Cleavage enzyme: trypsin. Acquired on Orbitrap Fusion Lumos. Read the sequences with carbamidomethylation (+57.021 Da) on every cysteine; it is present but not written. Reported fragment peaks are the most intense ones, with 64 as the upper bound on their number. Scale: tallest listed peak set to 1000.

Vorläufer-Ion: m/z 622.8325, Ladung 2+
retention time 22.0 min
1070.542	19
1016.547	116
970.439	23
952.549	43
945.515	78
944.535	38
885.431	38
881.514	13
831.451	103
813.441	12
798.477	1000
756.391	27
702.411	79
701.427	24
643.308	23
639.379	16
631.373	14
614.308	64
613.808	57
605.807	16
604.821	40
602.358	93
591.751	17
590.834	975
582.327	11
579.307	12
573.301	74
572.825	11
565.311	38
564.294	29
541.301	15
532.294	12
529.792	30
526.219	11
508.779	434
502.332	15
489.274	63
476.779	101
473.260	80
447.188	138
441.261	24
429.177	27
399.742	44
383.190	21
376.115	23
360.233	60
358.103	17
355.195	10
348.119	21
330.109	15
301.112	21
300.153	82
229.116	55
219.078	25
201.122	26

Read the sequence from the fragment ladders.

The uncharged mass of the precursor at m/z 622.8325 (2+) is 1243.650 Da.

y series, read from the C-terminus, starting from water plus a proton (19.018):
y(n) 360.233: +341.215 = an open gap
y(n) 489.274: +129.041 = E
y(n) 602.358: +113.084 = L/I
y(n) 701.427: +99.069 = V
y(n) 798.477: +97.050 = P
y(n) 945.515: +147.038 = M(+15.99)
y(n) 1016.547: +71.032 = A
Intact peptide (MH+) less the final y ion: 228.11 = perhaps D + L/I, or E + V, or M + P (order unknown)

Reading from the N-terminal end, the b series starts at a proton (1.007):
b2 229.116: +228.109 = perhaps D + L/I, or E + V, or M + P (order unknown)
b3 300.153: +71.037 = A
b4 447.188: +147.035 = M(+15.99)
b6 643.308: +196.120 = perhaps P + V (order unknown)
b7 756.391: +113.083 = L/I
b8 885.431: +129.040 = E
b10 1070.542: +185.111 = perhaps G + K (order unknown)
From the last b ion up to MH+ less water: 156.11 = R

These steps get as far as <gap 228.109>AM[+15.9949]PVLE<gap 185.111>R, leaving the gaps open. Leu and Ile weigh the same, so both are written L.

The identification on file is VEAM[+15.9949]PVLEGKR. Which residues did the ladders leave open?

VE weighs 228.111, for the gap of 228.109.
GK weighs 185.116, for the gap of 185.111.
Peptide mass: 1243.659 Da (calculated).

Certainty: high
Peak labels: {"a2": 201.12, "AM[+15.9949] internal": 219.08, "b2": 229.12, "b3": 300.15, "EAM[+15.9949]-H2O internal": 330.11, "EAM[+15.9949] internal": 348.12, "y3": 360.23, "b4-CH4SO": 383.19, "y7++": 399.74, "b4-H2O": 429.18, "y8-CH4SO++": 441.26, "b4": 447.19, "y8++": 473.26, "y9-CH4SO++": 476.78, "y4": 489.27, "y9++": 508.78, "y10-CH4SO++": 541.30, "y10-H2O++": 564.29, "y10++": 573.30, "b6-CH4SO": 579.31, "parent-CH4SO++": 590.83, "y5": 602.36, "b6": 643.31, "y6": 701.43, "b7": 756.39, "y7": 798.48, "y8-CH4SO": 881.51, "b8": 885.43, "y8": 945.52, "y9-CH4SO": 952.55, "y9": 1016.55, "b10": 1070.54}
Likely co-fragmented peptide: DANLEAENIKK, charge 2, m/z 622.82; its peaks: b3 301.11, y4 502.33, y5 631.37, y6 702.41, y7 831.45, y8 944.54, b9 970.44